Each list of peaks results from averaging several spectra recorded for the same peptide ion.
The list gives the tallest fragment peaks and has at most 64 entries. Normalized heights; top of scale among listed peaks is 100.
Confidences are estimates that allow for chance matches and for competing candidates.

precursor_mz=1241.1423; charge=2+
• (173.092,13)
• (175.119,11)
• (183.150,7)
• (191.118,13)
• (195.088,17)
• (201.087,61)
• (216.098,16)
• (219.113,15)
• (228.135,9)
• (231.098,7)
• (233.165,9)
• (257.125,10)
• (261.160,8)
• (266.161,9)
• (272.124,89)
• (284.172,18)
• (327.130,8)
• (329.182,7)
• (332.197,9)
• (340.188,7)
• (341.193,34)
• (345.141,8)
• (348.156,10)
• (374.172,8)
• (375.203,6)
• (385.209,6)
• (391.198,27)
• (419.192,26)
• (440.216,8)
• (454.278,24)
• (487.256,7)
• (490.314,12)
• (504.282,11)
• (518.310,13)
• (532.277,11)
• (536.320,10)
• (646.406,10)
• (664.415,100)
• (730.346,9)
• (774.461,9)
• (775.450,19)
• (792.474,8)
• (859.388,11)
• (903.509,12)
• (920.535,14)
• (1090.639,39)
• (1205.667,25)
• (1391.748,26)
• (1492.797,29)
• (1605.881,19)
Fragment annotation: 284.172 [y2] | 341.193 [y3] | 454.278 [y4] | 664.415 [y6] | 792.474 [y7] | 920.535 [y8] | 1090.639 [y10] | 1205.667 [y11] | 1391.748 [y12] | 1492.797 [y13] | 1605.881 [y14] | 201.087 [b2] | 272.124 [b3] | 419.192 [b4] | 532.277 [b5] | 266.161 [y2-H2O] | 775.450 [y7-NH3] | 903.509 [y8-NH3] | 730.346 [b7-NH3] | 859.388 [b8-NH3] | 173.092 [a2] | 391.198 [a4] | 504.282 [a5] | 191.118 [internal AF-CO] | 195.088 [internal GH] | 216.098 [internal NT] | 219.113 [internal AF] | 228.135 [internal LN] | 231.098 [internal TE] | 233.165 [internal FL-CO] | 257.125 [internal QQ] | 261.160 [internal FL] | 327.130 [internal NTE-H2O] | 329.182 [internal LNT] | 332.197 [internal AFL] | 345.141 [internal NTE] | 348.156 [internal EAF] | 375.203 [internal FLN] | 518.310 [internal PLLGH]
Interpretation: AEAFLNTELTWDGIQQPLLGHK (99%)
PTMs: none
Molecular formula: C113H173N29O34
Theoretical neutral mass: 2480.2700 Da
Share of listed intensity explained: 89%
Cleavages seen: 15 of 21
Protein: Methionine--tRNA ligase (metG, P00959)
Position in protein: 503-524
Organism: Escherichia coli

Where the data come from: Sample species: Escherichia coli. These are HCD spectra.